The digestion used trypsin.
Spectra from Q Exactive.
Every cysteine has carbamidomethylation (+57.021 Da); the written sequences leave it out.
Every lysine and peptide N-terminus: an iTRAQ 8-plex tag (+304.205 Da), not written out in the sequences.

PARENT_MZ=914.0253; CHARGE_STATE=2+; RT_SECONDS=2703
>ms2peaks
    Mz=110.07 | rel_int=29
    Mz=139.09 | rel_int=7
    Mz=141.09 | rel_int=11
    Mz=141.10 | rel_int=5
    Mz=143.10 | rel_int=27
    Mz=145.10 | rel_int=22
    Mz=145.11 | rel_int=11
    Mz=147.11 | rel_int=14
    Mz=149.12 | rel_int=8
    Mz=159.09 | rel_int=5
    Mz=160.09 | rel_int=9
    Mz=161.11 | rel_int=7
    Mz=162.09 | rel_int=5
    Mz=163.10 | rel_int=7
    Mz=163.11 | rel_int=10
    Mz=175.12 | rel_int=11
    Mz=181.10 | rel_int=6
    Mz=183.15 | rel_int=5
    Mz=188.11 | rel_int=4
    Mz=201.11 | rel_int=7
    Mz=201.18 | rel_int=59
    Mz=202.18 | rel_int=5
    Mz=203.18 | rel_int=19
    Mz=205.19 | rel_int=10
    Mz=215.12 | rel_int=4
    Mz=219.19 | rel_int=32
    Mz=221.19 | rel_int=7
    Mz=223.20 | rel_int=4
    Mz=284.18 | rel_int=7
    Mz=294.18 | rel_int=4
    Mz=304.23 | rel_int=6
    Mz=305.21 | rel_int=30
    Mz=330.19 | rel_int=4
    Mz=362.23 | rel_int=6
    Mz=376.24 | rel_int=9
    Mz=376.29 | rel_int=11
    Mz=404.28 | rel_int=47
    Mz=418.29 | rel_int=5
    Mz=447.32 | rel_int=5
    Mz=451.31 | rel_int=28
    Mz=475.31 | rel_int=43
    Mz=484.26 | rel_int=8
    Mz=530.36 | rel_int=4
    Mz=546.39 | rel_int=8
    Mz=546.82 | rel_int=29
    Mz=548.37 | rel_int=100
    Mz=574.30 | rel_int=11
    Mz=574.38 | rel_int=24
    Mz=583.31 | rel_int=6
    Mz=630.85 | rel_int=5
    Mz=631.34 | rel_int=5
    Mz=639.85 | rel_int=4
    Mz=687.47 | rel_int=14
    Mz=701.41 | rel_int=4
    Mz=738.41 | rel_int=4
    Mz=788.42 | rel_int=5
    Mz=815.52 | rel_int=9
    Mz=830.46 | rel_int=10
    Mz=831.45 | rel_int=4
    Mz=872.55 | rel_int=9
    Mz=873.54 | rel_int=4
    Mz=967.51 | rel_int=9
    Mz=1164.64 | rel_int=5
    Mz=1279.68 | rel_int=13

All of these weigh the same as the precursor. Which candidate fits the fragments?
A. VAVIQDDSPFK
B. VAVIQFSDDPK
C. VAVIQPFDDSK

Candidate B. Looking at matched b and y ions, we get 6 for A, 9 for B and 6 for C.

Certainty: secure
Peak assignments:
451.31 → y1
548.37 → y2
404.28 → b1
475.31 → b2
574.38 → b3
687.47 → b4
815.52 → b5
1164.64 → b8
1279.68 → b9
530.36 → y2-H2O
376.29 → a1
447.32 → a2
546.39 → a3
305.21 → intact tag